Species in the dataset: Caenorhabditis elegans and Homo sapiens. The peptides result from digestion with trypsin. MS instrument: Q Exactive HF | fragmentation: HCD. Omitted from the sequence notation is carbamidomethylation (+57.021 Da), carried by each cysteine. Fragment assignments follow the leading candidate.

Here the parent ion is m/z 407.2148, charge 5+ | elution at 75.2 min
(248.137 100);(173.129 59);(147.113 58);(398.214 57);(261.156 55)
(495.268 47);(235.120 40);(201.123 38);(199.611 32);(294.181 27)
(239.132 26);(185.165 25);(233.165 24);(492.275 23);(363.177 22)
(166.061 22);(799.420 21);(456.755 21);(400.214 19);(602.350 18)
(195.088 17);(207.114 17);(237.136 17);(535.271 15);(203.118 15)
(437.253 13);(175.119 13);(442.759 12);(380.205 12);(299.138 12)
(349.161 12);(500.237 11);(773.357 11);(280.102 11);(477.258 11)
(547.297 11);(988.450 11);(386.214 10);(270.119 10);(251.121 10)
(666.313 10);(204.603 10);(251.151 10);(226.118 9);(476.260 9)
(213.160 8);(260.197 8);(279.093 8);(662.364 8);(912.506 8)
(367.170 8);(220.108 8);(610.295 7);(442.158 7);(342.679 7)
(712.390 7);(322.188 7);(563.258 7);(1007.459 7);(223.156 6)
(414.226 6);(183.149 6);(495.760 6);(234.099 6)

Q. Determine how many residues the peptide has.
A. The peptide has 18 residues.

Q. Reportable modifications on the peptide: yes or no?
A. The answer is no.

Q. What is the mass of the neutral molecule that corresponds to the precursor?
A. Result 2031.038 Da; calc: (m/z − 1.00728) × 5.

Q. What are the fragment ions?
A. y1 +K at 147.113, y3 +GG at 261.156, y4 +H at 398.214, y4(2+) at 199.611, y5 +P at 495.268, y5(2+) at 248.137, y6 +D at 610.295, y7 +Y at 773.357, y9 +AY at 1007.459, b2 +LS at 201.123, b8 at 912.506, b8(2+) at 456.755, y4-18 at 380.205, a2 at 173.129, int LV-28 at 185.165, int HG at 195.088, int LV at 213.160, int HI-28 at 223.156, int PQ at 226.118, int HP at 235.120, int VH at 237.136, int HI at 251.151, int HIA at 322.188, int PHGG at 349.161, int HPQ at 363.177, int SLVH at 437.253, int YYD at 442.158, int PQHI at 476.260, int HPQH at 500.237, int PQHIA at 547.297

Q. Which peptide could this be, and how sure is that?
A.
* LSLVHPQHIAYYDPHGGK - very strong, 99%

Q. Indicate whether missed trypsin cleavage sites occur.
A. None.